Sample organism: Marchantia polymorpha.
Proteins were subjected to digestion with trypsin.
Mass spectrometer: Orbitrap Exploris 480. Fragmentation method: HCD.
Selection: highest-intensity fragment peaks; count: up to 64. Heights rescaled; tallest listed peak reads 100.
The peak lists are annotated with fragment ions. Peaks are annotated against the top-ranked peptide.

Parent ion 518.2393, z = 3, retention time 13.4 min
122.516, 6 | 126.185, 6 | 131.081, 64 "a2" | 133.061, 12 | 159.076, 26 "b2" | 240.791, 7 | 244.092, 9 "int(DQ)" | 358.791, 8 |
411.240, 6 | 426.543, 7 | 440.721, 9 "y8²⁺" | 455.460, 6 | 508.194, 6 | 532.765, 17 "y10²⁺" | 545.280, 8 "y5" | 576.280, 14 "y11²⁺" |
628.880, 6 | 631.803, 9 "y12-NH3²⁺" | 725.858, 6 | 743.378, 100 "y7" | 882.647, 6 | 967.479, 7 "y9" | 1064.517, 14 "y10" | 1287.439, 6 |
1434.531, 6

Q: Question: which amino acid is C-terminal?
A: R, arginine.

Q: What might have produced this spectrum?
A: SADQSPSHPTGNQAR
Conf.: firm

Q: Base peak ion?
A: Peak m/z 743.378 -> y7: the last 7 residues (PTGNQAR), charge 1+.

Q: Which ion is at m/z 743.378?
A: The annotation at m/z 743.378 is y7, which stands for the last 7 residues (PTGNQAR), charge 1+.

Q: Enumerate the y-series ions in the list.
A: y5, y7, y8, y9, y10 and y11.